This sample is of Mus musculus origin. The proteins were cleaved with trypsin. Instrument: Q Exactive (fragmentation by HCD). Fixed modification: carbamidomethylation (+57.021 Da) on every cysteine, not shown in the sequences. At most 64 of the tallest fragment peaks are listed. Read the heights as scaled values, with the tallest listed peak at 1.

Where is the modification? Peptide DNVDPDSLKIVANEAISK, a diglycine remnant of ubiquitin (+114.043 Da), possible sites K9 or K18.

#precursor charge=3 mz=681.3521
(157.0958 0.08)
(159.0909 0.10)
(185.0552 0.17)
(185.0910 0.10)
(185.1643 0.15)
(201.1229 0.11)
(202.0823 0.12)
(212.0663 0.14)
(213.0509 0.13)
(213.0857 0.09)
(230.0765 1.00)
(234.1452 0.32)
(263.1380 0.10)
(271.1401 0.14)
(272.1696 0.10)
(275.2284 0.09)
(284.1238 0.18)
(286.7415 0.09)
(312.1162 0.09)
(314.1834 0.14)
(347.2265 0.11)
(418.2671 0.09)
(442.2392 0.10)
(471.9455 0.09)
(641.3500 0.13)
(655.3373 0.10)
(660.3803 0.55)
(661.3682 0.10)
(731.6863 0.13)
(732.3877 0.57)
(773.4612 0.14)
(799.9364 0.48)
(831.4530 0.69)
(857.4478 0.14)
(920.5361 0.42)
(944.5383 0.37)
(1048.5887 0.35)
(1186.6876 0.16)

Supporting ion data: y_7 at 732.3877, y_8 at 831.4530 and y_9 at 944.5383. Fit: K9, not K18. Localized to K9: DNVDPDSLK(+114.04)IVANEAISK.

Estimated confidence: 0.99
Matched peaks: 234.1452 -> y_2, 347.2265 -> y_3, 418.2671 -> y_4, 732.3877 -> y_7, 831.4530 -> y_8, 944.5383 -> y_9, 1186.6876 -> y_10, 799.9364 -> y_14 2+, 857.4478 -> y_15 2+, 230.0765 -> b_2, 201.1229 -> y_4-NH3 2+, 212.0663 -> b_2-H2O, 213.0509 -> b_2-NH3, 312.1162 -> b_3-NH3, 202.0823 -> a_2, 185.0910 -> int DP-CO, 213.0857 -> int DP, 655.3373 -> int PDSLK(+114.04)